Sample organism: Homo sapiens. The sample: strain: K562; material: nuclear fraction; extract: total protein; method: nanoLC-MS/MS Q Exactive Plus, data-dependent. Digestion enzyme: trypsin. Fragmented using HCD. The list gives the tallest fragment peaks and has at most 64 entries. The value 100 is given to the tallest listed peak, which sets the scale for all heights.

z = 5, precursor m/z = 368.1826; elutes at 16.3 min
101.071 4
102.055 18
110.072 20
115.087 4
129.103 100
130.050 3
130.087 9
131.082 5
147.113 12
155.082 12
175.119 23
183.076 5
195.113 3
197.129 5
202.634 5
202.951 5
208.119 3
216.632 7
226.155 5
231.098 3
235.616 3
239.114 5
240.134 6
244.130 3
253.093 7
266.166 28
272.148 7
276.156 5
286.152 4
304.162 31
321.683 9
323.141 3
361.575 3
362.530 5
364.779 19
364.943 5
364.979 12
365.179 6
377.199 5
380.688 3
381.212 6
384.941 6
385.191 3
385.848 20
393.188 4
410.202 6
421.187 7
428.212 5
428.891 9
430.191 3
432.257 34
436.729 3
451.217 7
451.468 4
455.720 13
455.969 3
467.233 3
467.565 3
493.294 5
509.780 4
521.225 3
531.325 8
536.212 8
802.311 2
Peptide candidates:
- QATHDHEKETEVKER (firm, 99%)
Modifications: none | Molecular formula: C75H121N25O29 | Calculated monoisotopic mass: 1835.8762 Da | Precursor mass error: +0.2 ppm | Explained intensity: 50% | Cleavages seen: 8 of 14 | Protein match: High mobility group protein 20A (HMG20A, Q9NP66) | Measured neutral mass: 1835.877 Da
Fragment assignments:
175.119  y1
304.162  y2
432.257  y3
216.632  y3 2+
531.325  y4
266.166  y4 2+
381.212  y6 2+
509.780  y8 2+
428.891  y10 3+
467.233  y11 3+
286.152  y2-H2O
208.119  y3-NH3 2+
321.683  y5-H2O 2+
436.729  y7-H2O 2+
183.076  b2-NH3
421.187  b4-NH3
536.212  b5-NH3
802.311  b7-NH3
101.071  a1
364.779  p-NH3 5+
231.098  internal ET
239.114  internal TH
253.093  internal HD
102.055  E immonium
110.072  H immonium
364.979  p-NH3 5+ M+1
365.179  p-NH3 5+ M+2
467.565  y11 3+ M+1